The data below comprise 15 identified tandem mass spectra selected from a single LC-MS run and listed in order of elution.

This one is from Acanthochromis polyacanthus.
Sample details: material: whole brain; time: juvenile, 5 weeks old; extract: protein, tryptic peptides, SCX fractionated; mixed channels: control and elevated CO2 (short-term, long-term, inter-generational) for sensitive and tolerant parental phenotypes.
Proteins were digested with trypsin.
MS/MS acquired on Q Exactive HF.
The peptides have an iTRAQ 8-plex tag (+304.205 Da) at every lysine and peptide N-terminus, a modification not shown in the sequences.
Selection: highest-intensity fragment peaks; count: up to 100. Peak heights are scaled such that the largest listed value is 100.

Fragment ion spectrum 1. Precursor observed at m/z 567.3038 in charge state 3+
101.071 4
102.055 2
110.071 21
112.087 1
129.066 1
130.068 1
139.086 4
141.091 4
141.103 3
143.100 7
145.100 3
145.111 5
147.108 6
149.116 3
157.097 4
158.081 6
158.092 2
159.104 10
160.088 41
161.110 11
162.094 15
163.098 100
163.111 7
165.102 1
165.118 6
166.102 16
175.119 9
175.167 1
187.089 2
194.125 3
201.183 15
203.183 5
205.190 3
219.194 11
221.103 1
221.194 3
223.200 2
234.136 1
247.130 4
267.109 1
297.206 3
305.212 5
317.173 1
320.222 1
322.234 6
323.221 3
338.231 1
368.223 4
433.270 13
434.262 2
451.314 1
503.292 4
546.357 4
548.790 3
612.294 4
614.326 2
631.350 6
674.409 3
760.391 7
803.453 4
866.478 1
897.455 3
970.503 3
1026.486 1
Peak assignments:
ion	m/z
y1 +R	175.119
y5	503.292
y6 +Q	631.350
y7 +E	760.391
y8 +H	897.455
y9 +E	1026.486
b1 +Q	433.270
b2 +I	546.357
b3 +Q	674.409
b4 +E	803.453
y1-17	158.092
y6-17	614.326
Q immonium	101.071
E immonium	102.055
H immonium	110.071
R-17 immonium	112.087
whole tag	305.212
Rank 1: QIQEHEQGSALR (near certain)
Chemical formula: C64[13C]7H118N23[15N]O24 | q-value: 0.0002 | Measured neutral mass: 1698.890 Da

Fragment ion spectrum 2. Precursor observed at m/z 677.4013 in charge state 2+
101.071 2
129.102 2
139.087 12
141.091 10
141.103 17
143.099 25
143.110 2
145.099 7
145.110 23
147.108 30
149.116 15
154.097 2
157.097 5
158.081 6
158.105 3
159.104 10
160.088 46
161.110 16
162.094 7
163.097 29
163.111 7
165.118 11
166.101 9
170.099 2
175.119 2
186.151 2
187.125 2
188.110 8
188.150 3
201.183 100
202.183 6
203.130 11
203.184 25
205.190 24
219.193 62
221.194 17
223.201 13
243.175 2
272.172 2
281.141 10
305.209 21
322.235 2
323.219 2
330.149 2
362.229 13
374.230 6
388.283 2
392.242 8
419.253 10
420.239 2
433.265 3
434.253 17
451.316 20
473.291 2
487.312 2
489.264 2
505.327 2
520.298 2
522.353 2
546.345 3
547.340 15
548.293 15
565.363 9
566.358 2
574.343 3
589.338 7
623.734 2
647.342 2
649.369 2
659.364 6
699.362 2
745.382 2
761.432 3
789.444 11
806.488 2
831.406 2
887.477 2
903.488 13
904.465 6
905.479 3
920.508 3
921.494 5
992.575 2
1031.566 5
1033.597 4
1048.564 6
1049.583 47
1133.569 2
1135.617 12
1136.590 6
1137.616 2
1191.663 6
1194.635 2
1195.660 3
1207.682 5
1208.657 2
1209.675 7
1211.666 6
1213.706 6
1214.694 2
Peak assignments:
ion	m/z
y1 +K	451.316
y2 +N	565.363
y4 +QI	806.488
y6 +GE	992.575
b1 +G	362.229
b2 +G	419.253
b3 +E	548.293
b5 +QI	789.444
b6 +N	903.488
a3	520.298
Q immonium	101.071
whole tag	305.209
Rank 1: GGEQINK (very likely)
Chemical formula: C44[13C]14H100N16[15N]2O18 | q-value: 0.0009 | Measured neutral mass: 1352.788 Da

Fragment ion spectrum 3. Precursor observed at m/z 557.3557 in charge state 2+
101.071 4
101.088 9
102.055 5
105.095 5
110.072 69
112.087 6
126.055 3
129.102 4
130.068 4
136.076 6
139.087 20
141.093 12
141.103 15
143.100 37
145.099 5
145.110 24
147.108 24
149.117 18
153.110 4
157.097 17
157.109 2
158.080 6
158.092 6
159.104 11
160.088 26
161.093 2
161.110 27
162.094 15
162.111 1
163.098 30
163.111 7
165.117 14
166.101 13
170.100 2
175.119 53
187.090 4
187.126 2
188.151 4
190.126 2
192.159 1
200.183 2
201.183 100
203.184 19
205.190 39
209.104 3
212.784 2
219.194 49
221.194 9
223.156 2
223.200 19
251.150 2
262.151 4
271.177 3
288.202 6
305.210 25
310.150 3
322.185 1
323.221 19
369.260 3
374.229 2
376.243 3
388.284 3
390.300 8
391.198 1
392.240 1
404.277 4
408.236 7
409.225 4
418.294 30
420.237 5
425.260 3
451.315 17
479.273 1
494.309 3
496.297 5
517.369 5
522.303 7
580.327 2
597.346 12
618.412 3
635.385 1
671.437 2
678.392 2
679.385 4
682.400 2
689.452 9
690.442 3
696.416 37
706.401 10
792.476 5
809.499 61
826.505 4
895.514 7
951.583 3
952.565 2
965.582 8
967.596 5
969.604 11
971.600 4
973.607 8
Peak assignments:
ion	m/z
y1 +R	175.119
y2 +I	288.202
y3 +H	425.260
y4 +A	496.297
y5 +T	597.346
y6 +V	696.416
b1 +I	418.294
b2 +V	517.369
b3 +T	618.412
b4 +A	689.452
b5 +H	826.505
y1-18	157.109
y1-17	158.092
y2-17	271.177
y3-17	408.236
y4-17	479.273
y5-17	580.327
y6-18	678.392
y6-17	679.385
b4-18	671.437
a1	390.300
int(TAH)	310.150
int(AHI)	322.185
H immonium	110.072
R-17 immonium	112.087
whole tag	305.210
Rank 1: IVTAHIR (near certain)
Chemical formula: C43[13C]7H88N15[15N]O12 | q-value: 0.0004 | Measured neutral mass: 1112.697 Da

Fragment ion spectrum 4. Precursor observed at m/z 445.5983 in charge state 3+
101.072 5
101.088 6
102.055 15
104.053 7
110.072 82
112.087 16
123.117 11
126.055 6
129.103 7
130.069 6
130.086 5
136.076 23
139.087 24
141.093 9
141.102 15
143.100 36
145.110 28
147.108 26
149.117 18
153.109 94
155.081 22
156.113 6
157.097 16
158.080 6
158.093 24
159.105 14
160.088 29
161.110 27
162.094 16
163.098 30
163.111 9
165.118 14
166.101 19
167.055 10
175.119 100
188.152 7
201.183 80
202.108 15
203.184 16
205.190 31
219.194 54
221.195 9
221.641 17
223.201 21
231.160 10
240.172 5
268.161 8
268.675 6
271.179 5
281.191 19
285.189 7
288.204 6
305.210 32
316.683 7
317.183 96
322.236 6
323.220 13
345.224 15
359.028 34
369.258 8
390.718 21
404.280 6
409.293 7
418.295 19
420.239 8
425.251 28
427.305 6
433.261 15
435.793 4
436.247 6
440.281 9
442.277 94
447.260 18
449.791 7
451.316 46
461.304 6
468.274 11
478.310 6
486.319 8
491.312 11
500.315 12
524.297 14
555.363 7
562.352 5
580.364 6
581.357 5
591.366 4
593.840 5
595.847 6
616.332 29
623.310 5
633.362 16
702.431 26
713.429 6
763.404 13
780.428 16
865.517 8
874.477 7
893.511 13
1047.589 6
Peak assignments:
ion	m/z
y1 +R	175.119
y2 +I	288.204
y3 +G	345.224
y4 +P	442.277
y4^2+	221.641
y5 +I	555.363
y6 +F	702.431
y8 +GD	874.477
b1^2+ +R	231.160
b3 +GD	633.362
b3^2+	317.183
b4 +F	780.428
b4^2+	390.718
b5 +I	893.511
b5^2+	447.260
b7 +PG	1047.589
b7^2+	524.297
y1-17	158.093
y2-17	271.179
y4-17	425.251
b3-17	616.332
b4-17	763.404
a5	865.517
R-17 immonium	112.087
whole tag	305.210
Rank 1: RGDFIPGIR (near certain)
Chemical formula: C53[13C]7H99N18[15N]O15 | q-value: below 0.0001 | Measured neutral mass: 1333.773 Da

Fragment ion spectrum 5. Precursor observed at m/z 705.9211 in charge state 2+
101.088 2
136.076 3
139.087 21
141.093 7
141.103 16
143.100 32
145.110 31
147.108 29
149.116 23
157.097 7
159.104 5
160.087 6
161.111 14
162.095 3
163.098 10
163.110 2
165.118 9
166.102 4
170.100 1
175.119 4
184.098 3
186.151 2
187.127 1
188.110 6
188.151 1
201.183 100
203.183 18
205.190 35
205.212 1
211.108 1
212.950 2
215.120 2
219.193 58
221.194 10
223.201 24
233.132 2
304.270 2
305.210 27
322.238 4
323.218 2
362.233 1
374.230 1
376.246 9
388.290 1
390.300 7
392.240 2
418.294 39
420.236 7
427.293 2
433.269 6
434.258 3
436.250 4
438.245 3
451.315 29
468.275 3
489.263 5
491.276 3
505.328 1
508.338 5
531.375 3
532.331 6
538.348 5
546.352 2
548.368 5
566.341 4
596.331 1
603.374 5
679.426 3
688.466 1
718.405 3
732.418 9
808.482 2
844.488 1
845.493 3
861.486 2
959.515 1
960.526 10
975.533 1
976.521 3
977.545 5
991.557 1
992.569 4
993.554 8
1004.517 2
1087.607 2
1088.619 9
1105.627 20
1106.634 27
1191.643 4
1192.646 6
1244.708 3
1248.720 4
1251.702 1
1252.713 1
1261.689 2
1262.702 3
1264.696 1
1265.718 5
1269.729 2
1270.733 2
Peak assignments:
ion	m/z
y1 +K	451.315
y2 +D	566.341
y3 +I	679.426
y6 +NAE	993.554
b1 +I	418.294
b2 +N	532.331
b3 +A	603.374
b4 +E	732.418
b5 +I	845.493
b6 +D	960.526
y5-18	861.486
y6-18	975.533
y6-17	976.521
a1	390.300
whole tag	305.210
Rank 1: INAEIDK (near certain)
Chemical formula: C48[13C]14H107N15[15N]2O19 | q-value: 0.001 | Measured neutral mass: 1409.828 Da

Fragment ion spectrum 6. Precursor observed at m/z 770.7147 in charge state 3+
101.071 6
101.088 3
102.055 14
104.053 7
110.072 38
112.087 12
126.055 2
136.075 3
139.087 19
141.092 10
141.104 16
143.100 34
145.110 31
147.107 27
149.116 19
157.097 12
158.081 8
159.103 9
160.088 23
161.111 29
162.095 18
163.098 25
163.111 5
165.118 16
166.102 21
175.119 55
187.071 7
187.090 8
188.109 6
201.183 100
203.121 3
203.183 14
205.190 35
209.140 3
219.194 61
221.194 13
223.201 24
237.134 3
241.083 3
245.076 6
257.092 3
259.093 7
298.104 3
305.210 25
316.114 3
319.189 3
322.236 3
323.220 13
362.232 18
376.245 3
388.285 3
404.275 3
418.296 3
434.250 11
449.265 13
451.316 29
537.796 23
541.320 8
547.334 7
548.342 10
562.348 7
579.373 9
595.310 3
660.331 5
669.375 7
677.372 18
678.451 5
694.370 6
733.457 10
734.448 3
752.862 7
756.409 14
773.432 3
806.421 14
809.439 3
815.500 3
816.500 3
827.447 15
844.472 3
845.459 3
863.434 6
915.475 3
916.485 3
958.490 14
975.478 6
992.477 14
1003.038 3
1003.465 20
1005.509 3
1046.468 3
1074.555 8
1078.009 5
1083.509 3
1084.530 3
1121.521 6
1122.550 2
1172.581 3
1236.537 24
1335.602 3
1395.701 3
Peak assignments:
ion	m/z
y1 +R	175.119
y7	773.432
y8 +A	844.472
y10^2+ +VM	537.796
y11^2+ +D	595.310
y14^2+ +GEE	752.862
b1 +G	362.232
b2 +S	449.265
b3 +V	548.342
b4 +E	677.372
b5 +E	806.421
b6 +G	863.434
b7 +E	992.477
b8 +E	1121.521
b9 +D	1236.537
b10 +V	1335.602
y5-17	541.320
y6-17	669.375
y7-17	756.409
y8-17	827.447
y9-17	958.490
y11-17	1172.581
int(EEG-18)	298.104
int(EEG)	316.114
Q immonium	101.071
E immonium	102.055
M immonium	104.053
R-17 immonium	112.087
whole tag	305.210
Rank 1: GSVEEGEEDVMASQGGLRR (near certain)
Chemical formula: C86[13C]7H156N29[15N]O36S | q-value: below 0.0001 | Measured neutral mass: 2309.122 Da

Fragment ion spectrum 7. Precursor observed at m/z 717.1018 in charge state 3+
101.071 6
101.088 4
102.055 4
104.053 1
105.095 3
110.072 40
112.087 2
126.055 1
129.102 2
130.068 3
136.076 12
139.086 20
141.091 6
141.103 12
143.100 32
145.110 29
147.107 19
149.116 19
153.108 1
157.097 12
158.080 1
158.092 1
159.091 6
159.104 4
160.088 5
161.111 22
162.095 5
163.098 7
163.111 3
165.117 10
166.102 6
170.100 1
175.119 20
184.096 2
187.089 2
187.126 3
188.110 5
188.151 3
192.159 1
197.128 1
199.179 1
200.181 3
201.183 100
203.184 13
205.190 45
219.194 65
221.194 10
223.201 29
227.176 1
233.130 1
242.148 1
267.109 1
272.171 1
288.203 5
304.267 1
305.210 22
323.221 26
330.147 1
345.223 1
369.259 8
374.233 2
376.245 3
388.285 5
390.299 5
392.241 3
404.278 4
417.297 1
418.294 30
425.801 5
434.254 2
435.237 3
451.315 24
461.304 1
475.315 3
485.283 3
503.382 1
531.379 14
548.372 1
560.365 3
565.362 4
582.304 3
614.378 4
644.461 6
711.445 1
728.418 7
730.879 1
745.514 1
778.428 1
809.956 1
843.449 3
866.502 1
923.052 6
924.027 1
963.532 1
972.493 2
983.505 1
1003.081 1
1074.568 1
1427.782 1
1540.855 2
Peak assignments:
ion	m/z
y1 +K	451.315
y2 +N	565.362
y3 +Y	728.418
y4 +D	843.449
y5 +E	972.493
y8^2+ +LTK	809.956
y9^2+ +L	866.502
b1 +L	418.294
b2 +L	531.379
b3 +L	644.461
b4 +T	745.514
b7^2+ +KED	711.445
a1	390.299
a2	503.382
E immonium	102.055
Y immonium	136.076
whole tag	305.210
Rank 1: LLLTKEDYNK (very likely)
Chemical formula: C77[13C]21H165N22[15N]3O27 | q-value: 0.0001 | Measured neutral mass: 2148.284 Da

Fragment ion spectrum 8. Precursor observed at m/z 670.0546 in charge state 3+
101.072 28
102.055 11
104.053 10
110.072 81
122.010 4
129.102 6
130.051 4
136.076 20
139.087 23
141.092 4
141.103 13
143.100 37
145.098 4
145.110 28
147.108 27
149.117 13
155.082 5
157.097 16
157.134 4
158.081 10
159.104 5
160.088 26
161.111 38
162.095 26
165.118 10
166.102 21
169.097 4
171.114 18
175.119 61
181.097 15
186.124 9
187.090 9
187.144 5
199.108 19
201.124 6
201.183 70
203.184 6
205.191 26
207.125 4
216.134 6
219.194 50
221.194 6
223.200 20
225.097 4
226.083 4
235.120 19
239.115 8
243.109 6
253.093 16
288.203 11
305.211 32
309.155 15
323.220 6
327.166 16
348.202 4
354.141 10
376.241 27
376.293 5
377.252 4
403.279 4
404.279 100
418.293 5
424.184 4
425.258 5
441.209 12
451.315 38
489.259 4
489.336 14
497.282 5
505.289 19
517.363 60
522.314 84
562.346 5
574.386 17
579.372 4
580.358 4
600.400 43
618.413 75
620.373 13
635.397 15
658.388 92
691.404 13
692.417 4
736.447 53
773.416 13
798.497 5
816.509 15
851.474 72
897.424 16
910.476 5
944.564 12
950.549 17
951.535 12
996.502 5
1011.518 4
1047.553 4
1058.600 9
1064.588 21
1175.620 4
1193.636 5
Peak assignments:
ion	m/z
y1 +R	175.119
y2 +L	288.203
y3 +H	425.258
y4 +P	522.314
y5 +L	635.397
y6 +T	736.447
y7 +D	851.474
y8 +V	950.549
y9 +N	1064.588
b1 +V	404.279
b2 +L	517.363
b3 +T	618.413
b5 +PT	816.509
b6 +Q	944.564
b7 +N	1058.600
y4-17	505.289
y9-17	1047.553
y10-17	1175.620
b3-18	600.400
b5-18	798.497
a1	376.293
int(TP-28)	171.114
int(TP-18)	181.097
int(TP)	199.108
int(PH-28)	207.125
int(PH)	235.120
int(QN)	243.109
int(PTQ-18)	309.155
int(PTQ)	327.166
int(LPH)	348.202
int(PTQN)	441.209
Q immonium	101.072
H immonium	110.072
whole tag	305.211
Rank 1: VLTPTQNVDTLPHLR (near certain)
Chemical formula: C82[13C]7H150N25[15N]O26 | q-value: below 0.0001 | Measured neutral mass: 2007.142 Da

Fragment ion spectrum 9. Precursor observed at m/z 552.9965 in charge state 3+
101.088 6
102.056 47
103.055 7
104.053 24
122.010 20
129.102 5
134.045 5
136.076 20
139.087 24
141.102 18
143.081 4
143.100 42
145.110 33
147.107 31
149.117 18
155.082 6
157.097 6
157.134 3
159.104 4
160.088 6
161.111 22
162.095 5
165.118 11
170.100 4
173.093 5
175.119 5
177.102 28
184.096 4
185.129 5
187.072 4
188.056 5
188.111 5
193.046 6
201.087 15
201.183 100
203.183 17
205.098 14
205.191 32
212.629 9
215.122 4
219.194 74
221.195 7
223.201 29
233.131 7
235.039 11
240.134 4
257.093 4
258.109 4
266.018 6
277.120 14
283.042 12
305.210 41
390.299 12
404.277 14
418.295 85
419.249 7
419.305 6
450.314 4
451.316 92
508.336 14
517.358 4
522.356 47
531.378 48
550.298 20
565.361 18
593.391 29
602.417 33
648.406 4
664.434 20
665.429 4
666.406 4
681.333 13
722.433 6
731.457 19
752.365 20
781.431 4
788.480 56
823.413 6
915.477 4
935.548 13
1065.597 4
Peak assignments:
ion	m/z
y1 +K	451.316
y2 +A	522.356
y3 +A	593.391
y4 +E	722.433
b1 +I	418.295
b2 +I	531.378
b3 +A	602.417
b4 +E	731.457
b5 +G	788.480
b6 +F	935.548
a1	390.299
int(AEG)	258.109
E immonium	102.056
whole tag	305.210
Rank 1: IIAEGFEAAK (near certain)
Chemical formula: C62[13C]14H125N17[15N]2O21 | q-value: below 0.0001 | Measured neutral mass: 1655.968 Da

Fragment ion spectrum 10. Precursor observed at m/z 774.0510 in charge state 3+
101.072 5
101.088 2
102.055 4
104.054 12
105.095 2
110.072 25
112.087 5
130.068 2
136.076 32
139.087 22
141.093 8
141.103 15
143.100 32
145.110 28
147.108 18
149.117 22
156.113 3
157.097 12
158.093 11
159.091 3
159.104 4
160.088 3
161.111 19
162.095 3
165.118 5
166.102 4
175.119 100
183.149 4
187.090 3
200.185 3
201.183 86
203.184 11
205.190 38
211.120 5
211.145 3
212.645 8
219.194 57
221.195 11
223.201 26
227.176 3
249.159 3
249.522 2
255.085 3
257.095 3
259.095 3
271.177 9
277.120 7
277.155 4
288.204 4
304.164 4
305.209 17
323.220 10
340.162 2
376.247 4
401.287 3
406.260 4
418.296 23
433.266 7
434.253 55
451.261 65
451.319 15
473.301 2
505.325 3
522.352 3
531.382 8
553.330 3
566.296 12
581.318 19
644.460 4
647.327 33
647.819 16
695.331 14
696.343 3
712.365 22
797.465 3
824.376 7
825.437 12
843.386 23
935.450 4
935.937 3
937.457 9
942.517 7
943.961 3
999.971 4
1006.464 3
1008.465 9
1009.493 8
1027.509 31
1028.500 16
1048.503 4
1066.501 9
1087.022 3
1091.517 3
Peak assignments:
ion	m/z
y1 +R	175.119
y2 +I	288.204
y3 +Y	451.261
y4 +D	566.296
y5 +E	695.331
y6 +E	824.376
y7 +L	937.457
y8 +E	1066.501
y10^2+ +AR	647.327
y15^2+	943.961
b1 +E	434.253
b2 +F	581.318
b3 +M	712.365
b4 +I	825.437
b6 +SD	1027.509
b13^2+	935.450
y1-17	158.093
y2-17	271.177
y8-18	1048.503
b6-18	1009.493
b14-17^2+	1008.465
a1	406.260
a2	553.330
int(YI-28)	249.159
int(EE)	259.095
int(YI)	277.155
E immonium	102.055
M immonium	104.054
R-17 immonium	112.087
Y immonium	136.076
Rank 1: EFMISDARELEEDYIR (near certain)
Chemical formula: C94[13C]7H158N25[15N]O34S | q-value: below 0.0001 | Measured neutral mass: 2319.131 Da

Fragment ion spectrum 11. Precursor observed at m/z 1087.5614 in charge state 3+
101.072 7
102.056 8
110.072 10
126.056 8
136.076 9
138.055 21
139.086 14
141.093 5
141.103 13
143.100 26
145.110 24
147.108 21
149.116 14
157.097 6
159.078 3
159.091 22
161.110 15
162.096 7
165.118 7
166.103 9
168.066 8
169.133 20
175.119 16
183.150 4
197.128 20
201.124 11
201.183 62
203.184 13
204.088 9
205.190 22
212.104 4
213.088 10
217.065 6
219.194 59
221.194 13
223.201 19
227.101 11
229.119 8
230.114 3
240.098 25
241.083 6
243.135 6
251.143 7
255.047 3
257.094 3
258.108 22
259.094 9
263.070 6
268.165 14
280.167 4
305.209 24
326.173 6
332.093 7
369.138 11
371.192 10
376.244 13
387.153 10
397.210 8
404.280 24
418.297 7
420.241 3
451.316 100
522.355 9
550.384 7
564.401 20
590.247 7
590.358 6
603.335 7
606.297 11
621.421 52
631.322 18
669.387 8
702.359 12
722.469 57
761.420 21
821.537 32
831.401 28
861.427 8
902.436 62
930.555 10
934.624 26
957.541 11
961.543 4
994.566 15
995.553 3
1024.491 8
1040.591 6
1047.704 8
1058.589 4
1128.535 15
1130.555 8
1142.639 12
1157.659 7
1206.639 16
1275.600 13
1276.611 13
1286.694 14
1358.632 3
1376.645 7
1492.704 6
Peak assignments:
ion	m/z
y1 +K	451.316
y2 +A	522.355
y3 +M[+15.9949]	669.387
y8	1206.639
b1 +V	404.280
b2 +W	590.358
b4 +GN	761.420
b6 +PV	957.541
b7 +T	1058.589
b8 +V	1157.659
b9 +E	1286.694
y6-64	930.555
y8-64	1142.639
E immonium	102.056
W immonium	159.091
whole tag	305.209
Rank 1: VWGNPVTVEWADPVAEPDPEVM[+15.9949]AK (near certain)
Chemical formula: C134[13C]14H226N34[15N]2O44S | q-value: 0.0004 | Measured neutral mass: 3259.662 Da

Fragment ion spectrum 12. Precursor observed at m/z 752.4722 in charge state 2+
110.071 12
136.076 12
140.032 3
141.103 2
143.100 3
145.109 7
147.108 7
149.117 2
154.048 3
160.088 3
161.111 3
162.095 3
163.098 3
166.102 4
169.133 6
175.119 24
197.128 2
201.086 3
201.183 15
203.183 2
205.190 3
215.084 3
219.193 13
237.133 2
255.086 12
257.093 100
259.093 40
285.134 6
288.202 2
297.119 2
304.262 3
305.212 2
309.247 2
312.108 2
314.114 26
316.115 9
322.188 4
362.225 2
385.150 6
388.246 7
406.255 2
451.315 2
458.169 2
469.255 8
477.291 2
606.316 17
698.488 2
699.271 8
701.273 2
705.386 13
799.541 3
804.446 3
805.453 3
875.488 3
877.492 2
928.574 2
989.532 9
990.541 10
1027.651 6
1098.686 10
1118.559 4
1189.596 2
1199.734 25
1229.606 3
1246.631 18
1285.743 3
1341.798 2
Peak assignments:
ion	m/z
y1 +R	175.119
y2 +L	288.202
y6	698.488
y7 +T	799.541
y8 +E	928.574
y9 +V	1027.651
y10 +A	1098.686
b1 +T	406.255
b2 +A	477.291
b6	877.492
whole tag	305.212
Rank 1: TAVETAILLLR (very likely)
Chemical formula: C61[13C]7H122N17[15N]O19 | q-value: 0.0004 | Measured neutral mass: 1502.930 Da

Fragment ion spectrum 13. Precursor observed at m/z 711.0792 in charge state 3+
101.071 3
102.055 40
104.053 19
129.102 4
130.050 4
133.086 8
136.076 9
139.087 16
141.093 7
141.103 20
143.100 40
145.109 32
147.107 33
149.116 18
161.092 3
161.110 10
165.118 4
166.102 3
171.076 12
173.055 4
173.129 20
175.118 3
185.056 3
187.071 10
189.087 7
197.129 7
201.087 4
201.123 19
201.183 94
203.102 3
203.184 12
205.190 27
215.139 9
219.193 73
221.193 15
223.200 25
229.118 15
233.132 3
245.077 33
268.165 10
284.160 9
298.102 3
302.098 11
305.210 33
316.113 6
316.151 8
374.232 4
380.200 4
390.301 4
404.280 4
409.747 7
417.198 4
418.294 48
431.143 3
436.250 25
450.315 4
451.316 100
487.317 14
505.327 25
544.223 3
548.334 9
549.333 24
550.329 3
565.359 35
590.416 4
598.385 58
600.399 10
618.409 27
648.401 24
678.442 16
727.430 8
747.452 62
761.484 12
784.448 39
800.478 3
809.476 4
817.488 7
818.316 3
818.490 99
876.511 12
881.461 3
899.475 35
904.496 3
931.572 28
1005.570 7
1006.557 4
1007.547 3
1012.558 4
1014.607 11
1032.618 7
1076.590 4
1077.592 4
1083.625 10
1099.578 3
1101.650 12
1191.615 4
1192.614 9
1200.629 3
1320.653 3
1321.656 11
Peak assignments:
ion	m/z
y1 +K	451.316
y2 +F	598.385
y3 +E	727.430
y4 +G	784.448
y5 +D	899.475
y6 +L	1012.558
y8 +TS	1200.629
b1 +L	418.294
b2 +S	505.327
b3 +I	618.409
b4 +E	747.452
b5 +A	818.490
b6 +L	931.572
b7 +T	1032.618
y5-18	881.461
b2-18	487.317
b3-18	600.399
b5-18	800.478
b7-18	1014.607
b8-18	1101.650
a1	390.301
a3	590.416
int(DGE)	302.098
int(SLD)	316.151
int(TSLD)	417.198
E immonium	102.055
whole tag	305.210
Rank 1: LSIEALTSLDGEFK (very likely)
Chemical formula: C82[13C]14H159N21[15N]2O30 | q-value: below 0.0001 | Measured neutral mass: 2130.216 Da

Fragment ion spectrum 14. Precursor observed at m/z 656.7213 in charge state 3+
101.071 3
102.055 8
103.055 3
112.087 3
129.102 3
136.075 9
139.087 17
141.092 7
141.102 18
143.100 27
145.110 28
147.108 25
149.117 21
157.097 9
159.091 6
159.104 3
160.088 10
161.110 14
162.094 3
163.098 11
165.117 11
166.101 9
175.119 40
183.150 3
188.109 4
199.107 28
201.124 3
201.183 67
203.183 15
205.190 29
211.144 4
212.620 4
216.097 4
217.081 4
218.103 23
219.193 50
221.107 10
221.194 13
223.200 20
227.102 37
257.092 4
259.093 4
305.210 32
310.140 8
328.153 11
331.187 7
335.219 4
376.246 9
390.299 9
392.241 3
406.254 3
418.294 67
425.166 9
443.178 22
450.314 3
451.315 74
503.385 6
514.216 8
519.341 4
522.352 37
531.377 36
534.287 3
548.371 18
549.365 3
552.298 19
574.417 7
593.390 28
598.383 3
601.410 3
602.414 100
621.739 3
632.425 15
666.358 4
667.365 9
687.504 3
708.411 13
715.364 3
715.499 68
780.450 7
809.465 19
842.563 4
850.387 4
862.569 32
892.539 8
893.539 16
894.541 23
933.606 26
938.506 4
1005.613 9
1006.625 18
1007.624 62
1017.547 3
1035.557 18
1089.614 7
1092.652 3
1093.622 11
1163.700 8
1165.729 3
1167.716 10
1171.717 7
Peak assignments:
ion	m/z
y1 +K	451.315
y2 +A	522.352
y3 +A	593.390
y4 +D	708.411
y5 +T	809.465
y6 +E	938.506
y7 +P	1035.557
b1 +L	418.294
b2 +L	531.377
b3 +A	602.414
b4 +I	715.499
b5 +F	862.569
b6 +A	933.606
y7-18	1017.547
a1	390.299
a2	503.385
a3	574.417
a4	687.504
int(PETD)	443.178
E immonium	102.055
whole tag	305.210
Rank 1: LLAIFAPETDAAK (very likely)
Chemical formula: C77[13C]14H150N20[15N]2O25 | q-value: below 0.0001 | Measured neutral mass: 1967.142 Da

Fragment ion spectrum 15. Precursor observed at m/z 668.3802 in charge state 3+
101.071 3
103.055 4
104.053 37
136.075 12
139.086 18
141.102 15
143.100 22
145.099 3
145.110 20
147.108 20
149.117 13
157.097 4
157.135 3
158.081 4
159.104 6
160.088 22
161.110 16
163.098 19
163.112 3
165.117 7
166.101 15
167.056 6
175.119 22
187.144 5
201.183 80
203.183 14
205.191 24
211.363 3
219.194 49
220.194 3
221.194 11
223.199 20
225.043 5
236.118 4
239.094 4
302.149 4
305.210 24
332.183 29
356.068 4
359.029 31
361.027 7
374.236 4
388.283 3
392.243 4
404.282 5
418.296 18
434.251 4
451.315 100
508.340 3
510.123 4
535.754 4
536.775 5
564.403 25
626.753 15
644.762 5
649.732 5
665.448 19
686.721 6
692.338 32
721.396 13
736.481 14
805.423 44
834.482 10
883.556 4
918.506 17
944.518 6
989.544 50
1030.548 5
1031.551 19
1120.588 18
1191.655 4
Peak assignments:
ion	m/z
y1 +K	451.315
y2 +I	564.403
y3 +T	665.448
y4 +A	736.481
y5 +F	883.556
b1 +E	434.251
b3 +EE	692.338
b4 +I	805.423
b5 +L	918.506
b6 +A	989.544
b7 +M	1120.588
M immonium	104.053
whole tag	305.210
Rank 1: EEEILAMFATIK (near certain)
Chemical formula: C77[13C]14H151N19[15N]2O26S | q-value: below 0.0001 | Measured neutral mass: 2002.119 Da